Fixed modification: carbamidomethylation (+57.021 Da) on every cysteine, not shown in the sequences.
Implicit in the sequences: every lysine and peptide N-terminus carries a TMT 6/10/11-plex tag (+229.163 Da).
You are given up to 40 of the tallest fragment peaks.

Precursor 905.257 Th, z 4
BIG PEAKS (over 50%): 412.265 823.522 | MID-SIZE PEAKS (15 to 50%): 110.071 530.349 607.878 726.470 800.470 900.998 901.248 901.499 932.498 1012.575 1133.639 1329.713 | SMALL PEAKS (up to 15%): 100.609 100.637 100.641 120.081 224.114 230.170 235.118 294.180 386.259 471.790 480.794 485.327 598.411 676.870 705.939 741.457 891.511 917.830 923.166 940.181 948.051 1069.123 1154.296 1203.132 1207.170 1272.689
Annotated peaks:
530.349 → y3
726.470 → y5
823.522 → y6
412.265 → y6²⁺
480.794 → y7²⁺
676.870 → y10²⁺
940.181 → y22³⁺
386.259 → b2
485.327 → b3
598.411 → b4
800.470 → b6
607.878 → b8²⁺
705.939 → b10²⁺
741.457 → b11²⁺
891.511 → b14²⁺
948.051 → b15²⁺
1012.575 → b16²⁺
1069.123 → b17²⁺
1133.639 → b18²⁺
1207.170 → b19²⁺
1272.689 → b20²⁺
1329.713 → b21²⁺
932.498 → b22³⁺
900.998 → p-NH3⁴⁺
235.118 → int(HP)
294.180 → int(PPV)
110.071 → imm. H
120.081 → imm. F
230.170 → tag ion
901.248 → p-NH3⁴⁺+i
901.499 → p-NH3⁴⁺+2i
Putative IDs: {"GVVLSDGKPVANADLEIEFMNHPPVPGK": "confident"}
PTMs: only the fixed ones
Share of listed intensity explained: 91%
Backbone bonds with an ion: 18 of 27
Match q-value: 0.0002
Protein match: DUF4198 domain-containing protein (DQK91_18590, A0A6P1ZCS2)
Protein positions: 175-202
Neutral mass: 3616.999 Da
Stretches of unproven order: G1-V2, S5-D6, G7-K8, P9-V10, N12-D14, P24-V25, P26-K28

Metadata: Source species: Oceanidesulfovibrio marinus. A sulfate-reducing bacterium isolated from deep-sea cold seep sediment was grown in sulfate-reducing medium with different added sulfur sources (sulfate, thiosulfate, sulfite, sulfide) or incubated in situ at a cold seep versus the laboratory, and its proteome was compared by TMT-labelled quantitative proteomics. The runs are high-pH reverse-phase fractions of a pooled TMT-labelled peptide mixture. Conditions of this sample: run type: fraction series; strain: CS1; material: cells. Digestion: trypsin. Data were collected with HCD fragmentation on Q Exactive Plus.